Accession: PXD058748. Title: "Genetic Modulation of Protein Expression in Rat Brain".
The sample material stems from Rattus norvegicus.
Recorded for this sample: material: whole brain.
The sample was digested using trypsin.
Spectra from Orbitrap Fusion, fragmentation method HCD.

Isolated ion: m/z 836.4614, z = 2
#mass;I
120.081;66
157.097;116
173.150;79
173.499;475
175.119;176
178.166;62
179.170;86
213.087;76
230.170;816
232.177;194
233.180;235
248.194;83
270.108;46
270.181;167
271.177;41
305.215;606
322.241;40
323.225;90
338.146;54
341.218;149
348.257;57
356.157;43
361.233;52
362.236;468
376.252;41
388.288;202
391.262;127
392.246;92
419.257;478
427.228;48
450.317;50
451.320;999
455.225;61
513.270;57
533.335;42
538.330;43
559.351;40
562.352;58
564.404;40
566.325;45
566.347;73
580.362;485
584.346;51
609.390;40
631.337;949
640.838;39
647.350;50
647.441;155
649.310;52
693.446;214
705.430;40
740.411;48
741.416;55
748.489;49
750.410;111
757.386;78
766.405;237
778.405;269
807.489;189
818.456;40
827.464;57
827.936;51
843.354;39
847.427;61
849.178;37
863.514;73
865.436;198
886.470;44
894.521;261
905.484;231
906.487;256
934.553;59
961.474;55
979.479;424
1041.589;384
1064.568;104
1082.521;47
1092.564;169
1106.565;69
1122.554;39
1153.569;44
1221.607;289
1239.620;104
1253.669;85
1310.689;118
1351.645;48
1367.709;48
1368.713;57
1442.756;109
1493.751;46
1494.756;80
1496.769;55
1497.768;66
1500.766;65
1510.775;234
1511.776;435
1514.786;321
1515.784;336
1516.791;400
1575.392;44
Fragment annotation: y1 451.320 | y2 580.362 | y3 693.446 | y4 807.489 | y5 894.521 | y6 1041.589 | y8 1253.669 | y9 1310.689 | b1 362.236 | b2 419.257 | b4 631.337 | b5 778.405 | b6 865.436 | b7 979.479 | b8 1092.564 | b9 1221.607 | y2-18 562.352 | b6-18 847.427 | b7-18 961.474 | a2 391.262 | a5 750.410 | a8 1064.568 | p-18^2 827.464 | PD internal 213.087 | GPD internal 270.108 | imm. F 120.081 | cleaved tag 305.215
Suggested sequence: (tmtpro)-GGPDFSNLEK(tmtpro) - 99%
PTMs: a TMTpro tag on the N-terminus and a TMTpro tag on K10 | Elemental formula: C62[13C]14H120N14[15N]4O23 | Theoretical neutral mass: 1670.9125 Da | Error: -2.5 ppm | Intensity explained: 47% | Bonds covered: 8 of 9 | Precursor neutral mass: 1670.908 Da | Order not shown by the fragments: P3-D4